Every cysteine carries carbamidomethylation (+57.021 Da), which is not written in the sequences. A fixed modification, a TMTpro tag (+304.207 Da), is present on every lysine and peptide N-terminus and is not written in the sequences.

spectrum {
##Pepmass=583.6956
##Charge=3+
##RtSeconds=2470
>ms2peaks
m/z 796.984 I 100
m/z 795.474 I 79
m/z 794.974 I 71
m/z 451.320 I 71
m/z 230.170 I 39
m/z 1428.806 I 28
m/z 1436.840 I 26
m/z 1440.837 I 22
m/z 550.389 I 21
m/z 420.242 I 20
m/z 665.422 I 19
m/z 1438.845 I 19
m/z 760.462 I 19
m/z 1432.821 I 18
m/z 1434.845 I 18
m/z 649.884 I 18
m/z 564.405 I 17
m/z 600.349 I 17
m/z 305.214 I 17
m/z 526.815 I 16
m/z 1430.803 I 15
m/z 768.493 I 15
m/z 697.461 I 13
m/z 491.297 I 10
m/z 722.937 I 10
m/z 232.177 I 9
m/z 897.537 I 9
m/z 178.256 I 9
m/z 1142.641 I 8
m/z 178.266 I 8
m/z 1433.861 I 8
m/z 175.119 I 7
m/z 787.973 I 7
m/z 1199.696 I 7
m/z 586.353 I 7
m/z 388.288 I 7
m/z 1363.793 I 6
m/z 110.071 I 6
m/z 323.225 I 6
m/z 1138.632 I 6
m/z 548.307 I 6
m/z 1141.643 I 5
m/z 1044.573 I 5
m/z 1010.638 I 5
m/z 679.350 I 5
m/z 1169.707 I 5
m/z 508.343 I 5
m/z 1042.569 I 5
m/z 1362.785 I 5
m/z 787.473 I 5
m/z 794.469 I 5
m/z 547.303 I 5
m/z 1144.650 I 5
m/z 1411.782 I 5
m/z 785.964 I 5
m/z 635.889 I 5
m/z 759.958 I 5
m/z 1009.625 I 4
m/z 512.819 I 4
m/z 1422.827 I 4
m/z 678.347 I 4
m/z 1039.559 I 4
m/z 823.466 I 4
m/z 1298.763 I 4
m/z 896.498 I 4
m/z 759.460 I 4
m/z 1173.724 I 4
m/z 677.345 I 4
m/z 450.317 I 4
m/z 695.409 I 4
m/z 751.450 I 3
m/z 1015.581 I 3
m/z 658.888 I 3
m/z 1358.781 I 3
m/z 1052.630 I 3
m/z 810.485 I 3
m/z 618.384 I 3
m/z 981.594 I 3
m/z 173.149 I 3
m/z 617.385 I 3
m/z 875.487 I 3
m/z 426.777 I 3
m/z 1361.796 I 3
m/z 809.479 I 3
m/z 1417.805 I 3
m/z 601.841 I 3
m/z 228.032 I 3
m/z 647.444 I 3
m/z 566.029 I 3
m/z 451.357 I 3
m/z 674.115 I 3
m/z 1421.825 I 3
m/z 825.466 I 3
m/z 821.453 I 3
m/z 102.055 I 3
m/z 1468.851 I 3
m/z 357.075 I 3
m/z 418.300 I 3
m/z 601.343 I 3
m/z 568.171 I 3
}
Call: DKEAFVK, 99%
Modifications: only the fixed ones; Formula: C62[13C]21H136N12[15N]6O21; Monoisotopic mass: 1748.0654 Da; Intensity explained: 25%; Bonds covered: 6 of 6; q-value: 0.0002; From protein: NADP-dependent malic enzyme, mitochondrial (Me3, Q8BMF3); Location: 570-576; Measured neutral mass: 1748.065 Da; Residues the ladder does not order: none
Matched peaks:
E immonium 102.055
cleaved tag 305.214
b1 420.242
b2^2+ 426.777
y1 451.320
b3^2+ 491.297
b4^2+ 526.815
y2 550.389
b5^2+ 600.349
b6^2+ 649.884
y6^2+ 665.422
y3 697.461
y4 768.493
y5 897.537
b3 981.594
b4 1052.630
b5 1199.696
b6 1298.763

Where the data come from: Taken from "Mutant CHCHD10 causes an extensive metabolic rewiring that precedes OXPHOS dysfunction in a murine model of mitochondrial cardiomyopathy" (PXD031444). Origin (species): Mus musculus. Sample details: material: heart. The sample was digested using trypsin. Measured on Orbitrap Fusion Lumos (HCD).